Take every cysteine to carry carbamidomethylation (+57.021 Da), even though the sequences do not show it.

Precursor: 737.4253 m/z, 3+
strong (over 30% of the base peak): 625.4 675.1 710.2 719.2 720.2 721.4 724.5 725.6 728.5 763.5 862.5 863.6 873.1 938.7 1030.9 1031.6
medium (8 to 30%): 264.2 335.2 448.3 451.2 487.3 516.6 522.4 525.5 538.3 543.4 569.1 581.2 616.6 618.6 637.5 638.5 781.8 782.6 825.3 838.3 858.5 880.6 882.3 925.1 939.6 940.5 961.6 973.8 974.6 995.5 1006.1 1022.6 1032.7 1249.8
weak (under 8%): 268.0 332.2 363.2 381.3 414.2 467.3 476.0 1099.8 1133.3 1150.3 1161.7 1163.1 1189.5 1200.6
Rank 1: VHAELADVLTEAVVDSILAIK[Label:2H(4)]
P(correct): 99%
Lower-ranked matches: none in contention
Modifications: a SILAC label on K21; Monoisotopic mass: 2209.2508 Da; Share of listed intensity explained: 45%; Cleavages seen: 10 of 20; Taxon: Homo sapiens; Observed mass: 2209.254 Da
Interpreted peaks:
264.2,y2+
335.2,y3+
448.3,y4+
525.5,b10++
543.4,y5-H2O+
625.4,b12++
675.1,b13++
724.5,b14++
763.5,y7+
781.8,b15++
825.3,b16++
862.5,y8+
863.6,y8+ isotope
873.1,b17-H2O++
882.3,b17++
938.7,b18++
961.6,y9+
973.8,b19++
1030.9,b20++
1161.7,y11+
1249.8,b12+

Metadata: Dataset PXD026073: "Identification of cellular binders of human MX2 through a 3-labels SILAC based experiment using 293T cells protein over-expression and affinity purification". The specimen is from Homo sapiens. Proteolysis was carried out with trypsin. The instrument in this experiment was LTQ Orbitrap Velos. The fragment scans are low resolution (about ±0.5 m/z).